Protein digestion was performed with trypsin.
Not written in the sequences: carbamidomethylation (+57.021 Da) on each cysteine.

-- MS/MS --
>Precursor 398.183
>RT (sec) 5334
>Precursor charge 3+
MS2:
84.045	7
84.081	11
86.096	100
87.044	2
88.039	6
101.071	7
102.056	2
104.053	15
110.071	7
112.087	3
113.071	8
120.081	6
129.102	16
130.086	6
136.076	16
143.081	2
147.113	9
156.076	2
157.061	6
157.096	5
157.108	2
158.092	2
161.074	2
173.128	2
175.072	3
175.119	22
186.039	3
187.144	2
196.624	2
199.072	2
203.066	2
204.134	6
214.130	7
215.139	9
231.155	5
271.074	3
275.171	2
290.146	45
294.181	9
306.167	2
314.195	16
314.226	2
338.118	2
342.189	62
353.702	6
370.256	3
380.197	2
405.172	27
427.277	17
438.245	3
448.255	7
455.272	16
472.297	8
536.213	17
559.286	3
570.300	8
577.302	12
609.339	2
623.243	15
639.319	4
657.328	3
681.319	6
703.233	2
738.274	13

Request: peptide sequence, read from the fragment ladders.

The precursor, m/z 398.183 with charge state 3+, has neutral mass 1191.527 Da.

In the y series, reading runs from the C-terminus and begins at water plus a proton (19.018):
y1 175.119: +156.101 = R
y2 290.146: +115.027 = D
y3 405.172: +115.026 = D
y4 536.213: +131.041 = M
y5 623.243: +87.030 = S
y6 738.274: +115.031 = possibly D
Intact peptide (MH+) less the final y ion: 454.26 = an unread stretch

Beginning at a proton (1.007), read the b ions from the N-terminus:
b2 214.130: +213.123 = possibly G + R, or N + V
b3 342.189: +128.059 = Q
b4 455.272: +113.083 = L/I
b5 570.300: +115.028 = possibly D
b6 657.328: +87.028 = S

Putting the steps together: [213.123]QL[115.028]SMDDR. This is not a full sequence. L stands for leucine or isoleucine, which have the same mass.

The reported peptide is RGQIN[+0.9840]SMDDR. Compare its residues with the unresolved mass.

- RG: calculated 213.123, observed 213.123
- N[+0.9840]: calculated 115.027, observed 115.028
Total: 1191.530 Da calculated, 1191.527 Da from the precursor.

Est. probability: 99%
Fragment ions:
- Imm-Q-NH3, 84.05
- Imm-L/I, 86.10
- Imm-D, 88.04
- Imm-Q, 101.07
- Imm-M, 104.05
- Imm-R-NH3, 112.09
- y1-H2O, 157.11
- y1-NH3, 158.09
- internal N[+0.9840]S-CO, 175.07
- y1, 175.12
- internal N[+0.9840]S, 203.07
- b2, 214.13
- y2, 290.15
- a3, 314.20
- b3, 342.19
- y3, 405.17
- a4, 427.28
- b4-NH3, 438.25
- b4, 455.27
- y4, 536.21
- b5, 570.30
- y5, 623.24
- b6-H2O, 639.32
- b6, 657.33
- y6, 738.27